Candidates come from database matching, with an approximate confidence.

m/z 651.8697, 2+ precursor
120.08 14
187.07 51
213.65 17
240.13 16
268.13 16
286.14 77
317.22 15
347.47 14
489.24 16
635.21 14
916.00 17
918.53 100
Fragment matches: 187.07 b2, 268.13 b3-H2O, 286.14 b3, 317.22 y3, 918.53 y8
Possible identities:
- EGVVPDLYLLGK, 0.90
Mods: none | Precursor error: +1.3 ppm | Bond coverage: 4 of 11 | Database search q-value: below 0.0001 | Order taken from the database: E1-G2, P5-L9, L10-K12

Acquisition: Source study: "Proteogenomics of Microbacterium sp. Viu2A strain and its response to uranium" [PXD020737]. Source species: Microbacterium sp. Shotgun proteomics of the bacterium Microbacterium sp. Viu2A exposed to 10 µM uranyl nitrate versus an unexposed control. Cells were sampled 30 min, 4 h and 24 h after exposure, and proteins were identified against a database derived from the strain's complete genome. Recorded for this sample: strain: Viu2A. Digestion protease: trypsin. Note that the instrument was Q Exactive HF.